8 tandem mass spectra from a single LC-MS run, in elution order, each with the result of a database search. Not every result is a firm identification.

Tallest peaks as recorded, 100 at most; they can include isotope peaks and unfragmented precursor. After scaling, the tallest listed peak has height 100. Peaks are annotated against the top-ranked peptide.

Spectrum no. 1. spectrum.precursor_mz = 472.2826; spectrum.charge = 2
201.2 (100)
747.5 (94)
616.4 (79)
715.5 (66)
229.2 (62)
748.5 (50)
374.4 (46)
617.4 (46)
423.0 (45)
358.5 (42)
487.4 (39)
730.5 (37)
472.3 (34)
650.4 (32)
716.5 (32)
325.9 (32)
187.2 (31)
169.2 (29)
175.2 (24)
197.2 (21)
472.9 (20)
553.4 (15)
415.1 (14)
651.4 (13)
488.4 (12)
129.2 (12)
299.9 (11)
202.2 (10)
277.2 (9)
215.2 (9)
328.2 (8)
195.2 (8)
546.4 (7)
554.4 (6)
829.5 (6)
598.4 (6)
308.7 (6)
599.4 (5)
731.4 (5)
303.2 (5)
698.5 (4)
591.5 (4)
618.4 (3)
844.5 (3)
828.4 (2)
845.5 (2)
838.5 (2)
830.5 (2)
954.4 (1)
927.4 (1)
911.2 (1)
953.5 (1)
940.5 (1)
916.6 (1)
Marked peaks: 175.2: y1+ +R | 303.2: y2+ +K | 374.4: y3+ +A | 715.5: y6+ +ELV | 844.5: y7+ +E | 423.0: y7++ | 229.2: b2+ +VE | 698.5: y6-NH3+ | 201.2: a2+ | 358.5: y6++ or b3+ | 716.5: y6+ iso1
Candidate: VEELVAKR
Est. probability: 80%
Close rivals: none close

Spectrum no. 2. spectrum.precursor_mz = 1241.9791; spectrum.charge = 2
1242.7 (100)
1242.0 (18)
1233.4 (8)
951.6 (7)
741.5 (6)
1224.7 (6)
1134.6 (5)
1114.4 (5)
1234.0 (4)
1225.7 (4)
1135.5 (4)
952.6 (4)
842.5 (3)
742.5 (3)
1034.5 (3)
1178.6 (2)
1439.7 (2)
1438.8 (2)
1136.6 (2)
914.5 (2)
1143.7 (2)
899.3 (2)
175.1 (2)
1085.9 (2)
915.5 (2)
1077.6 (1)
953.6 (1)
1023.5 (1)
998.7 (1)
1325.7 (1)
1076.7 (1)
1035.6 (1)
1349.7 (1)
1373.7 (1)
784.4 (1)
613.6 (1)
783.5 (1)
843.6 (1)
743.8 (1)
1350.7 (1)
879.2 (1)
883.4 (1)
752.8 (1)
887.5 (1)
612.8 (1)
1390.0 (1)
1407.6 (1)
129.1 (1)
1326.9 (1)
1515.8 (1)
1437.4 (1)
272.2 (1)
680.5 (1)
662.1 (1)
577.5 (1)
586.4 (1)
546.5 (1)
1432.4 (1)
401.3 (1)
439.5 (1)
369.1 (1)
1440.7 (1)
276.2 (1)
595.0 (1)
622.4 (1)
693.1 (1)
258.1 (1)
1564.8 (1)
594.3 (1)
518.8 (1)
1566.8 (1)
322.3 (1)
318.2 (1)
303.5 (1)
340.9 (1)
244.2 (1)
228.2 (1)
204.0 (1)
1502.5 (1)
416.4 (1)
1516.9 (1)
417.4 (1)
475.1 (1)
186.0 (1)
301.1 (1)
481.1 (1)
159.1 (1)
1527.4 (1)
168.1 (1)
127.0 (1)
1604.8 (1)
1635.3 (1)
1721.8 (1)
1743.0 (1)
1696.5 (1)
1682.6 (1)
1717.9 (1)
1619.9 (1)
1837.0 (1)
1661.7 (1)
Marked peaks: -
Candidate: no confident match

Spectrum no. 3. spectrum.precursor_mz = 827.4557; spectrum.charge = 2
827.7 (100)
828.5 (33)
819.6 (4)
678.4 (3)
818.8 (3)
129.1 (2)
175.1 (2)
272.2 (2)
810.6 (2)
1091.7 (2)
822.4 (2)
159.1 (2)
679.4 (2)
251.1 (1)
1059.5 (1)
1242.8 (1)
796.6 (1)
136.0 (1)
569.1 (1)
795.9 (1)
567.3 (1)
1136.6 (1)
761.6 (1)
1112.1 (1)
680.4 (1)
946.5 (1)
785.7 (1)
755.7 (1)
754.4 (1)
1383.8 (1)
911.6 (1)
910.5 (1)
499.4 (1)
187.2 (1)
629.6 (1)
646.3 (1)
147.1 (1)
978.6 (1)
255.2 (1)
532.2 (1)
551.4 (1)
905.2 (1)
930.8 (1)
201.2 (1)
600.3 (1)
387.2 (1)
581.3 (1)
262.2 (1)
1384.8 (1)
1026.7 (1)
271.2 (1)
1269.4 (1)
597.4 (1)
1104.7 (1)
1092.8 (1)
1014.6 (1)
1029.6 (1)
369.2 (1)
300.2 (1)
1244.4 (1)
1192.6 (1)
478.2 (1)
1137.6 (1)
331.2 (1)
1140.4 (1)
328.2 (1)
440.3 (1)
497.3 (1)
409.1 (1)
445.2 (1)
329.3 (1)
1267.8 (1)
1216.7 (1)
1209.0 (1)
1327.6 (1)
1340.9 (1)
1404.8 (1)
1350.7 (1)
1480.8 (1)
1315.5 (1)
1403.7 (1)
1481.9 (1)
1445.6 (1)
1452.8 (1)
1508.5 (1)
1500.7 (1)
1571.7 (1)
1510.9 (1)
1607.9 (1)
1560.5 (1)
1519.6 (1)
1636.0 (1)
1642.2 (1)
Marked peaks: 175.1: y1+ +R | 946.5: y9+ | 1059.5: y10+ +L | 1383.8: y14+ | 271.2: b2+ +NR | 328.2: b3+ +G | 440.3: b9++ | 978.6: b10+ +V | 1192.6: b12+ +TI | 1350.7: b14+ +SA | 300.2: a3+ | 567.3: a6+ | 818.8: precursor-H2O++ | 1384.8: y14+ iso1
Candidate: NRGGPILGNVTISAER
Est. probability: 95%
Close rivals: none close

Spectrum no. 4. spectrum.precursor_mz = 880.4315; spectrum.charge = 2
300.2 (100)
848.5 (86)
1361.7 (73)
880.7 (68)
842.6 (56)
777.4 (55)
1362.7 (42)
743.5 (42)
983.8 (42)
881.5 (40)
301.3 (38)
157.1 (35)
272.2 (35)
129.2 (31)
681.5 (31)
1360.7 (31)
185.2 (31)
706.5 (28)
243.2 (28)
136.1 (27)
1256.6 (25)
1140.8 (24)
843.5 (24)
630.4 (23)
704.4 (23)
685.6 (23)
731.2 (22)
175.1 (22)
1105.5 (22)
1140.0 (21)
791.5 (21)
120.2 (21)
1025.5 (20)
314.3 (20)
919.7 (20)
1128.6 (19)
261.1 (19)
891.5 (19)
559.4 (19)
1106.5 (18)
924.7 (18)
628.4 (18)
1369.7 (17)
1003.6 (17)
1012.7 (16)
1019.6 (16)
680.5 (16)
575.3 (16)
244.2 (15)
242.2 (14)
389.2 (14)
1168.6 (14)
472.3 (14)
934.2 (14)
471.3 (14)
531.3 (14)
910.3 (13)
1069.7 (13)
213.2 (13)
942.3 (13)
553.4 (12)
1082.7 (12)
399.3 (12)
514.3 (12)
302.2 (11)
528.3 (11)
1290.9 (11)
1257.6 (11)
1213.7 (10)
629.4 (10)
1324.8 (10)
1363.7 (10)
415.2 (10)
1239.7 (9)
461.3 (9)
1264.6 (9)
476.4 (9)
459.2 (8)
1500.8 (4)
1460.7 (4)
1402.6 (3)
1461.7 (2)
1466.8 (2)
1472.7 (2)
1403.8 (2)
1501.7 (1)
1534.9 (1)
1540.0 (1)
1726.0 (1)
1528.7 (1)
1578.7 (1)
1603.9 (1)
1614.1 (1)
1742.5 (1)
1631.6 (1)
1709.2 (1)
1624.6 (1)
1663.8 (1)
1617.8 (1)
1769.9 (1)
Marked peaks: -
Candidate: none found

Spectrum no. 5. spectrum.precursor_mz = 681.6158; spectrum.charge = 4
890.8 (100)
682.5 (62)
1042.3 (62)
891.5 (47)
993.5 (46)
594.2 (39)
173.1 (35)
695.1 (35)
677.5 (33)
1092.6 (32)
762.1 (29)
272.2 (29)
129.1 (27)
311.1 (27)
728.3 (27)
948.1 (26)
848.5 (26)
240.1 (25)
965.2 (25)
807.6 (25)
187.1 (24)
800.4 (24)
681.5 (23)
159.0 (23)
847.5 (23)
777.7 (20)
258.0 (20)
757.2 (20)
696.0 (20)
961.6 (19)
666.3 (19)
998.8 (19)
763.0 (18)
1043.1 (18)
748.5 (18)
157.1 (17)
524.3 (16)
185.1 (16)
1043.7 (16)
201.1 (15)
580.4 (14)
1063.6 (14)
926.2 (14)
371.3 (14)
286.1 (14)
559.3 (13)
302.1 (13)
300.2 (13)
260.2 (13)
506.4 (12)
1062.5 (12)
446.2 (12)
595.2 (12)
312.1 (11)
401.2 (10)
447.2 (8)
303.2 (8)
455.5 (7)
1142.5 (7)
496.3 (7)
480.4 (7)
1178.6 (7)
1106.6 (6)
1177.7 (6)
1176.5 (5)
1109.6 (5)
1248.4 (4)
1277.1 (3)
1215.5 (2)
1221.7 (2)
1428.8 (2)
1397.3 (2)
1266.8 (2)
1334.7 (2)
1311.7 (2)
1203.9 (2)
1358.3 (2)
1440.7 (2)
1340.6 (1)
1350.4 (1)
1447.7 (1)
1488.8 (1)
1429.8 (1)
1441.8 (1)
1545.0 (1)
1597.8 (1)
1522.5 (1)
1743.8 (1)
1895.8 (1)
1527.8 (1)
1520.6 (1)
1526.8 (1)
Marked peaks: 260.2: y2+ +LK | 446.2: y4+ +GE | 559.3: y5+ +L | 800.4: y7+ +LQ | 777.7: y13++ | 890.8: y15++ +PE | 594.2: y15+++ | 948.1: y16++ +D | 998.8: y17++ +T | 666.3: y17+++ | 1042.3: y18++ +S | 695.1: y18+++ | 762.1: y20+++ +TV | 371.3: y3-H2O+ | 240.1: b2-NH3+ | 311.1: b3-NH3+ | 524.3: b5-H2O+ | 300.2: a3+ | 129.1: y1-H2O+ or b2++ | 728.3: b7+ or y19+++ | 677.5: precursor-H2O++++
Candidate: QQALTVSTDPEHRFELALQLGELK
Est. probability: 90%
Close rivals: none close

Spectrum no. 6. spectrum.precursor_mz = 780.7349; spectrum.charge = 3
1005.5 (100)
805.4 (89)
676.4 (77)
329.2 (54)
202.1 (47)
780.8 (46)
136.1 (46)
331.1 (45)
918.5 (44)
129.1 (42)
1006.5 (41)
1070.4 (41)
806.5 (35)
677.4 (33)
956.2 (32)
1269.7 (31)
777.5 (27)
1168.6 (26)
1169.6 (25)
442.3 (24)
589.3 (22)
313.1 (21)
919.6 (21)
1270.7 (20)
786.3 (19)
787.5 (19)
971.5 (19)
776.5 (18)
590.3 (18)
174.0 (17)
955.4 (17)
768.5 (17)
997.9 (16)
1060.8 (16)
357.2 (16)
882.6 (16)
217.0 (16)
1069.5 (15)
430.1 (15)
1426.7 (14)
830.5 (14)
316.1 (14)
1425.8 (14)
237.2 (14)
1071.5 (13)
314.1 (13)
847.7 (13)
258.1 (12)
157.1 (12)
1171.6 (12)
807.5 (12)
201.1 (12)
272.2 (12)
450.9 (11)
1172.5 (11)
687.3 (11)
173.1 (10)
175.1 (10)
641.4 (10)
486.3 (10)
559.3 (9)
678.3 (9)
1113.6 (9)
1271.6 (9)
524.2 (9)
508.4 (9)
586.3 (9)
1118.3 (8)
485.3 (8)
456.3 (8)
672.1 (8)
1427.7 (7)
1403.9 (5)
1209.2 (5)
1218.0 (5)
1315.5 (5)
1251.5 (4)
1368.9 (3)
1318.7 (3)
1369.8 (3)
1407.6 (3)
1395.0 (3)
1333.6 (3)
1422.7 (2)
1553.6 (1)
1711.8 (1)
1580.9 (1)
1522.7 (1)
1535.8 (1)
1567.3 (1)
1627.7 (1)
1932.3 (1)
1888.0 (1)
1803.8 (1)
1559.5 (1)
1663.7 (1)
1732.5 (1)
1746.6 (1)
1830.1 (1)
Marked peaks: -
Candidate: no peptide assigned

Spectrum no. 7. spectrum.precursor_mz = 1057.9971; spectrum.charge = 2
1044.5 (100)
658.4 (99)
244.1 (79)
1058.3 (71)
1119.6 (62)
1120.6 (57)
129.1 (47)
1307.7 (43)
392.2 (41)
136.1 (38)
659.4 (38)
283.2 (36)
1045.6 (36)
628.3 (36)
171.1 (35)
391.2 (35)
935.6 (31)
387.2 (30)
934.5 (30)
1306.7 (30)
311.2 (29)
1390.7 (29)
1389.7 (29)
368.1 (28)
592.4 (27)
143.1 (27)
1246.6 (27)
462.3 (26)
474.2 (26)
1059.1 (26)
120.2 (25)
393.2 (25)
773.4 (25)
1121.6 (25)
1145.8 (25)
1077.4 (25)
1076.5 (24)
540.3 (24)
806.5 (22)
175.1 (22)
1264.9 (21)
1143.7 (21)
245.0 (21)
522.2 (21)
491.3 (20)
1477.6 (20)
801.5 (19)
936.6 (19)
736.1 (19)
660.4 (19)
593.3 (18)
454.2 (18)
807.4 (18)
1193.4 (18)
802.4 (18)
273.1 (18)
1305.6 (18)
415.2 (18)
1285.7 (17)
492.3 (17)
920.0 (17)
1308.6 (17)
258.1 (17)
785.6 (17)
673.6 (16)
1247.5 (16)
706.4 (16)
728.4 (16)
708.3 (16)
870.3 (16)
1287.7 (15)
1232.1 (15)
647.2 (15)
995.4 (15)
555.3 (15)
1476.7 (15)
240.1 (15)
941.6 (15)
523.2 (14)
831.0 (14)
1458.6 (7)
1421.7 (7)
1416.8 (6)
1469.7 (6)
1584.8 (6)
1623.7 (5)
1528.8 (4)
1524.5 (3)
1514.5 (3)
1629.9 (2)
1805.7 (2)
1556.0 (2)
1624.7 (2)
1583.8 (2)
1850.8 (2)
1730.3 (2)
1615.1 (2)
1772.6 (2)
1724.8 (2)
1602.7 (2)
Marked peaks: -
Candidate: none found

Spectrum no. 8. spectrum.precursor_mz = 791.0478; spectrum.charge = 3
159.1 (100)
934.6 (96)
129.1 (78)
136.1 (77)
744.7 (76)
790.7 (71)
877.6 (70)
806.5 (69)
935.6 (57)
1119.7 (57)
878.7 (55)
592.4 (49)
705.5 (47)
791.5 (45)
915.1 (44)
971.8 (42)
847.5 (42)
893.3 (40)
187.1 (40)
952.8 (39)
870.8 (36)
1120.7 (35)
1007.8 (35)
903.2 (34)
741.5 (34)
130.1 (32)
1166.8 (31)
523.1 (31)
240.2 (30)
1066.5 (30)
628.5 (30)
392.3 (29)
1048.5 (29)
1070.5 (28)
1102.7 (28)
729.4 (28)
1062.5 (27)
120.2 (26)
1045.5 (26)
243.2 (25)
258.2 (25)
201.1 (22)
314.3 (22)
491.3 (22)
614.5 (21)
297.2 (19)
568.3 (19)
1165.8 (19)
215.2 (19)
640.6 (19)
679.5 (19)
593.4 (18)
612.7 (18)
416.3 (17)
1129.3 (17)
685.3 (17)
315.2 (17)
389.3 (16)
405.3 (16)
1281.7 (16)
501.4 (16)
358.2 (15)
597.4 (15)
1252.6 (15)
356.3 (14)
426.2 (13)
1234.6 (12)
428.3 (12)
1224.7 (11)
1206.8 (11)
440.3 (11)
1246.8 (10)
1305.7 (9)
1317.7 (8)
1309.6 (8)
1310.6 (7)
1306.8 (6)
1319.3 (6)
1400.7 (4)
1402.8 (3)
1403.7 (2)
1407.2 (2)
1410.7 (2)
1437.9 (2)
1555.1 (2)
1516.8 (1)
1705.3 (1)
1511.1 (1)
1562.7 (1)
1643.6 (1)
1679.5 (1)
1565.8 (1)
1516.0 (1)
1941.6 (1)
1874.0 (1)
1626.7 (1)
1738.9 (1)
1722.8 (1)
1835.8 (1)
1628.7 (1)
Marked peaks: -
Candidate: no peptide assigned

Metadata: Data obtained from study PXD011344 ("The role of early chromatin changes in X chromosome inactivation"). Species of origin: Mus musculus. The sample: strain: TX1072 female embryonic stem cell line or derived clone; material: embryonic stem cell nuclear extract; extract: anti-FLAG immunoprecipitation, on-bead digest. The proteins had been digested by trypsin. Recorded with HCD fragmentation (instrument: Orbitrap Fusion). MS2 resolution: low (0.5 m/z tolerance).